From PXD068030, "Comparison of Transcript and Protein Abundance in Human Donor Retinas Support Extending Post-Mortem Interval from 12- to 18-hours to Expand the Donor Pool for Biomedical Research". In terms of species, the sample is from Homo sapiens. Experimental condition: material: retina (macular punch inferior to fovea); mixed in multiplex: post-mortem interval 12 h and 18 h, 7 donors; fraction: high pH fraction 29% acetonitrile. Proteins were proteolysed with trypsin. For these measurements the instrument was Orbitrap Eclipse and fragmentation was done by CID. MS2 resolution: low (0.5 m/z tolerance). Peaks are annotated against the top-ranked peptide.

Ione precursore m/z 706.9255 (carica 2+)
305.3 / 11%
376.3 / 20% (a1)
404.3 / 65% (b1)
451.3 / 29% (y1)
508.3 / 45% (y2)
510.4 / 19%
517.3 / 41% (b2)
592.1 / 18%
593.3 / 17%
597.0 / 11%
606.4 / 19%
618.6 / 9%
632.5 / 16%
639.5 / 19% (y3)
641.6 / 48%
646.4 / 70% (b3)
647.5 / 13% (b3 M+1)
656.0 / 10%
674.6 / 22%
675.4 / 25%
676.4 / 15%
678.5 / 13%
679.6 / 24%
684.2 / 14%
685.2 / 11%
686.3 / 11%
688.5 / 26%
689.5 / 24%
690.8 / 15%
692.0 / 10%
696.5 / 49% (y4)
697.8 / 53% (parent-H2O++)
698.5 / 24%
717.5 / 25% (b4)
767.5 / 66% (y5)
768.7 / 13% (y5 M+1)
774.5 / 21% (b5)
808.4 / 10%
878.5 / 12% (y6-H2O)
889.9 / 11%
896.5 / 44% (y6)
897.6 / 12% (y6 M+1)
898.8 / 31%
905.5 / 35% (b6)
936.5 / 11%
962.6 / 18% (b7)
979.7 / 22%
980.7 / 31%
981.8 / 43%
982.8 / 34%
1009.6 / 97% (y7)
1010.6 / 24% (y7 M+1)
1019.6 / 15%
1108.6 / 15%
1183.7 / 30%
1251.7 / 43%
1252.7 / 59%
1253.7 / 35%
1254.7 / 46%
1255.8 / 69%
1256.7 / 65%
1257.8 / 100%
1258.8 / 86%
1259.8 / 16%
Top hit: (+304.21)-VLEAGMGK(+304.21)
ID confidence: highly likely
PTMs: a TMTpro tag on the N-terminus and a TMTpro tag on K8; Formula: C50[13C]14H111N11[15N]4O17S; Calculated monoisotopic mass: 1411.8354 Da; Bond coverage: 7 of 7; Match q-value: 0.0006; Source protein: Protein deacetylase HDAC6 (HDAC6, Q9UBN7)